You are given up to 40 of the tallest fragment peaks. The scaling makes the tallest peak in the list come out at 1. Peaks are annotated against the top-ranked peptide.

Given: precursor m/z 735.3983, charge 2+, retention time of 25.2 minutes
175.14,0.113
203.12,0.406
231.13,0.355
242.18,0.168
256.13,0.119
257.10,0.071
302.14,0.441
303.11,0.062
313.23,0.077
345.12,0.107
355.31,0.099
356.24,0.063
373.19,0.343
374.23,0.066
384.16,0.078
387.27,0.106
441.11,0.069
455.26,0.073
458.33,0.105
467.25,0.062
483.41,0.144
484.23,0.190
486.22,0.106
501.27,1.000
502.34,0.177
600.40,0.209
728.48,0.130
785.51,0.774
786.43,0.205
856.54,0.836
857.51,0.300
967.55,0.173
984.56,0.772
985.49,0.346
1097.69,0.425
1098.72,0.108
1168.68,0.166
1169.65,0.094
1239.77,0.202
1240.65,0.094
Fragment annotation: 501.27: y4, 856.54: y8, 785.51: y7, 984.56: y9, 302.14: b3, 1097.69: y10, 203.12: a2, 231.13: b2, 985.49: y9 M+1, 373.19: b4, 857.51: y8 M+1, 600.40: y5, 786.43: y7 M+1, 1239.77: y12, 502.34: y4 M+1, 967.55: y9-NH3, 1168.68: y11, 728.48: y6, 175.14: y1, 1098.72: y10 M+1, 345.12: a4, 486.22: b5, 387.27: y3-NH3, 458.33: a5, 355.31: b4-H2O, 1240.65: y12 M+1, 1169.65: y11 M+1, 384.16: y7-H2O^2, 374.23: b4 M+1
Peptide candidates:
1. MVAALQAGQVPTQR, 99%
Chemical formula: C62H108N20O19S
Calculated monoisotopic mass: 1468.7820 Da
Mass error: +0.0 ppm
Explained intensity: 88%
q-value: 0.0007
Precursor neutral mass: 1468.782 Da
Cleavage: one end was not made by the enzyme

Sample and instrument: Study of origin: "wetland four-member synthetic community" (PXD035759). Digestion was done with trypsin. Instrument: LTQ Orbitrap Elite; fragmentation: HCD. The fragment scans are low resolution (about ±0.5 m/z).